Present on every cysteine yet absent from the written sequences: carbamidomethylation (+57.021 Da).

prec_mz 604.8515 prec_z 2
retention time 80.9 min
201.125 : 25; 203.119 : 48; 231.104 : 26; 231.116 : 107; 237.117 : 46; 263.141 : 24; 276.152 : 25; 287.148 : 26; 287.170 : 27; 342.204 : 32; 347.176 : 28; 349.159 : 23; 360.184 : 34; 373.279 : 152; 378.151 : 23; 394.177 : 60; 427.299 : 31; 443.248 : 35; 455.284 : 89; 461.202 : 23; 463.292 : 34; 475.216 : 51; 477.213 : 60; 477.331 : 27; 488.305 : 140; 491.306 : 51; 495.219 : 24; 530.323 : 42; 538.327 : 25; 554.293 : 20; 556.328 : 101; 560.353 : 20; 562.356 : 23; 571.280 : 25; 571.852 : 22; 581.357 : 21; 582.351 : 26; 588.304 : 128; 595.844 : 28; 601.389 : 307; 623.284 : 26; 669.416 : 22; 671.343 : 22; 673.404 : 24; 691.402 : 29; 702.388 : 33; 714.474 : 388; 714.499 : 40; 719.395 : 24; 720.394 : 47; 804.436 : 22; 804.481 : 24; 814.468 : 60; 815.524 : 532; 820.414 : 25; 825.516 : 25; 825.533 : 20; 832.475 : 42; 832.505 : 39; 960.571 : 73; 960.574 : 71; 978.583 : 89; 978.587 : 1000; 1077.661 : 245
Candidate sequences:
  MVYTILDLIK, probability 99%
Mods: none | Chemical formula: C57H97N11O15S | Explained intensity: 67% | Cleavages seen: 7 of 9 | Neutral mass: 1207.688 Da | Residues the ladder does not order: L8-K10
Annotation: 978.587 is y8+; 815.524 is y7+; 714.474 is y6+; 601.389 is y5+; 1077.661 is y9+; 373.279 is y3+; 488.305 is y4+; 231.116 is b2+; 455.284 is internal ILDL; 960.574 is y8-H2O+; 477.213 is b4-H2O+; 394.177 is b3+; 203.119 is a2+; 530.323 is y9-H2O++; 443.248 is internal TILD; 342.204 is internal ILD; 595.844 is prec-H2O++; 495.219 is b4+

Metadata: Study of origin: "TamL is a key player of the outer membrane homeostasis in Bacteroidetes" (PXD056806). Organism of origin: Flavobacterium johnsoniae. Sample details: medium: CYE medium. Proteolytic enzyme: trypsin. The measurements were made on timsTOF Pro.